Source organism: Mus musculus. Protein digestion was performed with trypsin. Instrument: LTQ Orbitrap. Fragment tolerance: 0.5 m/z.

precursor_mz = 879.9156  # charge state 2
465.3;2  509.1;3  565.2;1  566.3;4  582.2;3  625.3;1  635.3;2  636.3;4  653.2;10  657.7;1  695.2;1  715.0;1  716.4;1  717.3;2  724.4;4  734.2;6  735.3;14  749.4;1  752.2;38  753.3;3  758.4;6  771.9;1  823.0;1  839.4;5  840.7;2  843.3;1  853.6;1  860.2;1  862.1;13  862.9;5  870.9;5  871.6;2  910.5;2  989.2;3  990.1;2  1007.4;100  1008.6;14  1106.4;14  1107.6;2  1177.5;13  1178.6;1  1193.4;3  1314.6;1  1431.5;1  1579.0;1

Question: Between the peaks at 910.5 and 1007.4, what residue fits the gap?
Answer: The distance between the peaks is 96.9, which fits the residue mass of proline (P), 97.1.

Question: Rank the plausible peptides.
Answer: NESGGHAVPAGSETHFR(+6.02)
Match probability: 0.99

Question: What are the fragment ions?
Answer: 1007.4 (y9+), 752.2 (b8+), 1106.4 (y10+), 1008.6 (y9+ isotope), 735.3 (b8-NH3+), 1177.5 (y11+), 653.2 (b7+), 734.2 (b8-H2O+), 758.4 (y15++), 870.9 (p-H2O++), 839.4 (y7+), 724.4 (a8+), 566.3 (y4+), 636.3 (b7-NH3+), 753.3 (b8+ isotope), 582.2 (b6+), 1193.4 (b13+), 910.5 (y8+), 871.6 (p-NH3++), 1107.6 (y10+ isotope), 1178.6 (y11+ isotope)